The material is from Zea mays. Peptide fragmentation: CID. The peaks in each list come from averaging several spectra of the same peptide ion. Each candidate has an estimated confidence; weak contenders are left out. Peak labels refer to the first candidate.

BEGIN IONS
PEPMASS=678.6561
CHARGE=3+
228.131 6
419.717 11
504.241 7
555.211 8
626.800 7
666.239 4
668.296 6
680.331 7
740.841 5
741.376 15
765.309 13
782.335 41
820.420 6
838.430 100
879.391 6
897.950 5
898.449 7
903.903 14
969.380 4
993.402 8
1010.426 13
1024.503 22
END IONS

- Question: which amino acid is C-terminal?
  K, lysine.

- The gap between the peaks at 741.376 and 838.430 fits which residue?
  The two peaks differ by 97.054; this matches proline (P), residue mass 97.053.

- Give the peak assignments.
  741.376  y_7
838.430  y_8
419.717  y_8 2+
1024.503  y_9
626.800  y_11 2+
740.841  y_13 2+
903.903  y_15 2+
228.131  b_2
668.296  b_5
782.335  b_6
879.391  b_7
1010.426  b_8
820.420  y_8-H2O
504.241  y_9-NH3 2+
765.309  b_6-NH3
993.402  b_8-NH3
555.211  YYNN internal

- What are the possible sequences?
  VQYYNNPMWPGEAHSLK
Conf.: 99%

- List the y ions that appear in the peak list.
  y7, y8, y9, y11, y13 and y15.

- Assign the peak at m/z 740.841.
  The m/z 740.841 peak is y_13 2+, meaning the last 13 residues (NNPMWPGEAHSLK), charge 2+.

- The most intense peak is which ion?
  The peak at m/z 838.430 belongs to y_8, i.e. the last 8 residues (PGEAHSLK), charge 1+.

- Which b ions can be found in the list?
  b2, b5, b6, b7 and b8.